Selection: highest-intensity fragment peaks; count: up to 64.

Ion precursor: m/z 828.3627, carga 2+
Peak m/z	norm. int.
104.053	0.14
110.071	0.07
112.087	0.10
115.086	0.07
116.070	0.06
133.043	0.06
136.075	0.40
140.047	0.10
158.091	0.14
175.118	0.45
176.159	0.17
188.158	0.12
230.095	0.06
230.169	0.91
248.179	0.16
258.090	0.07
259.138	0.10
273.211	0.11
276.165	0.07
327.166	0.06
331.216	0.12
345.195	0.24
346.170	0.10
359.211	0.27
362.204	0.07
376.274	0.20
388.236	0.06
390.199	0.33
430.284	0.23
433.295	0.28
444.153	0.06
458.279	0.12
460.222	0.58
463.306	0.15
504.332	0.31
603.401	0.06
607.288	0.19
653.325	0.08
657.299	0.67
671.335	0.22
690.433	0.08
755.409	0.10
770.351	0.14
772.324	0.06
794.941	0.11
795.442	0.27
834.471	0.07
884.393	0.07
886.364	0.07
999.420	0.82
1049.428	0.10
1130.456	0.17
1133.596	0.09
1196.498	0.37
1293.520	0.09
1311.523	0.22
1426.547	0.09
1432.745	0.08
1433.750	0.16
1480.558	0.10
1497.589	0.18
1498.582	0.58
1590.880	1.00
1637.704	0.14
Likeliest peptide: (+229.16)-DDFYNDMYSTR
Reliability: 0.99
Mods: a TMT 6/10/11-plex tag on the N-terminus; Molecular formula: C69[13C]4H103N16[15N]O25S; Explained intensity: 48%; Cleavages seen: 10 of 10; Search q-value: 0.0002; Taxon: Nematostella vectensis; Order not fixed by the main ion series: none
Annotation:
104.053	imm M
112.087	imm R-NH3
136.075	imm Y
158.091	y1-NH3
175.118	y1
230.169	intact tag
259.138	y2-NH3
276.165	y2
345.195	b1
346.170	y3-NH3
460.222	b2
607.288	b3
657.299	y5
770.351	b4
772.324	y6
884.393	b5
886.364	y7
999.420	b6
1049.428	y8
1130.456	b7
1196.498	y9
1293.520	b8
1311.523	y10

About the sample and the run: Derived from Nematostella vectensis. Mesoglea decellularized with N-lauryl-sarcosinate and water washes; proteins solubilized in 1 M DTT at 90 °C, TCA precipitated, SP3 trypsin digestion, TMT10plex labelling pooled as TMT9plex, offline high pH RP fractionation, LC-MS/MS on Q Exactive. Conditions of this sample: material: decellularized mesoglea (extracellular matrix). Proteins were cut into peptides with trypsin. The data come from Q Exactive.